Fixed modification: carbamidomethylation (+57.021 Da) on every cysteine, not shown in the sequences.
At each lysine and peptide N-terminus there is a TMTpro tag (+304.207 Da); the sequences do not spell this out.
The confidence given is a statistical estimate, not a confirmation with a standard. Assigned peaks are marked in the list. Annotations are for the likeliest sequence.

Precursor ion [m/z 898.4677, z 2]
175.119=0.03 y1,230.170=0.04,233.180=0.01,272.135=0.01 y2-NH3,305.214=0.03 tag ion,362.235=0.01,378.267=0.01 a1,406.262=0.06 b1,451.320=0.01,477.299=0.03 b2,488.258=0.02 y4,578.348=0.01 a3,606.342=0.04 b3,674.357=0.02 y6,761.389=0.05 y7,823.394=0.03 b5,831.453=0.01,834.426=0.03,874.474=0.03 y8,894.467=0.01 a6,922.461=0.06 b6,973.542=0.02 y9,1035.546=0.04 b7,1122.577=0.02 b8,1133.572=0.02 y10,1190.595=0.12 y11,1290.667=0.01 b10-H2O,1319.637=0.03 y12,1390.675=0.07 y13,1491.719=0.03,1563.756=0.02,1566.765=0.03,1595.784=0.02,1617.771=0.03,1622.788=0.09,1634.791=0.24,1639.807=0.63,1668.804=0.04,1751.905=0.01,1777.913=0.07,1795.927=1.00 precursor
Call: TAEGCVISSVAQNR
Probability correct: 99%
Chemical formula: C67[13C]7H127N21[15N]2O26S
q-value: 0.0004
Protein's organism: Python bivittatus
Precursor neutral mass: 1794.921 Da
Residues whose order the peaks leave open: S9-V10, A11-N13

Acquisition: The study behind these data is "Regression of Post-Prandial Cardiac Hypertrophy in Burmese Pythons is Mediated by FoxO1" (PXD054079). The sample was taken from Python bivittatus. Experimental condition: material: heart ventricle tissue; mixed: pooled feeding timepoints (TMT multiplex). Digested with trypsin. Acquisition instrument: Q Exactive HF-X. The peak lists were processed by MaxQuant, which moves fragments of known charge to their 1+ m/z.